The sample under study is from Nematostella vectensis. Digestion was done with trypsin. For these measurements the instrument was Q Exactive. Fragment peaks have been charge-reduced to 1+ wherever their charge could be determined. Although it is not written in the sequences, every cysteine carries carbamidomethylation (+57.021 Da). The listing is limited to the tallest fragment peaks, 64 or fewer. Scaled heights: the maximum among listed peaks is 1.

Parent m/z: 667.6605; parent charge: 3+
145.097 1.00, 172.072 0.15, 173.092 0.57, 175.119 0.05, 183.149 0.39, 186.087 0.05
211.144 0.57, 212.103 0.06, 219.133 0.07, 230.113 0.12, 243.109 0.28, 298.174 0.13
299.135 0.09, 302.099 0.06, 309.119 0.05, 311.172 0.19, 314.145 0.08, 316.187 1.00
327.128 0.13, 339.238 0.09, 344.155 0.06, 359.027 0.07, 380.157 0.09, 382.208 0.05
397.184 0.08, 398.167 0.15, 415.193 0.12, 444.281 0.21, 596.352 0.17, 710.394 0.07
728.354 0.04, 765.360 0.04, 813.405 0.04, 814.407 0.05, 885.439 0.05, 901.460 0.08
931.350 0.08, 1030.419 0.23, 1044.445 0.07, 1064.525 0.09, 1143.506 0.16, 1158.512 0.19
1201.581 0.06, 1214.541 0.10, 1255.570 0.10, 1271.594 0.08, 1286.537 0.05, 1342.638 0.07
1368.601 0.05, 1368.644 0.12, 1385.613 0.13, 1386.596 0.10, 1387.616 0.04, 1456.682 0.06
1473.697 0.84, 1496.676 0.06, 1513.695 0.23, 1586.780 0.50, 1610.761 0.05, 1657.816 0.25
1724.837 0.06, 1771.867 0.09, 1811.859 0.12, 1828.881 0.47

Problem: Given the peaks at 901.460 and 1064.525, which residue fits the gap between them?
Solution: Gap: 163.065 | Match: tyrosine (Y) | Residue mass: 163.063

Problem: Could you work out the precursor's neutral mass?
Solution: A neutral mass of 1999.960 Da follows from (m/z − 1.00728) × 3.

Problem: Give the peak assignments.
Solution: 219.133 (y2), 316.187 (y3), 444.281 (y4), 901.460 (y8), 1064.525 (y9), 1201.581 (y10), 1473.697 (y13), 1586.780 (y14), 1657.816 (y15), 1771.867 (y16), 1828.881 (y17), 173.092 (b2), 230.113 (b3), 344.155 (b4), 415.193 (b5), 298.174 (y3-H2O), 1271.594 (y11-NH3), 1456.682 (y13-NH3), 1811.859 (y17-NH3), 212.103 (b3-H2O), 327.128 (b4-NH3), 397.184 (b5-H2O), 398.167 (b5-NH3), 145.097 (a2), 172.072 (int. GN), 183.149 (int. PL-CO), 186.087 (int. NA), 211.144 (int. PL), 243.109 (int. AGN), 314.145 (int. AGNA), 339.238 (int. KPL)

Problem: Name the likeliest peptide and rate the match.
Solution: TAGNAIGQSHYDENVKPLS
Est. probability: 99%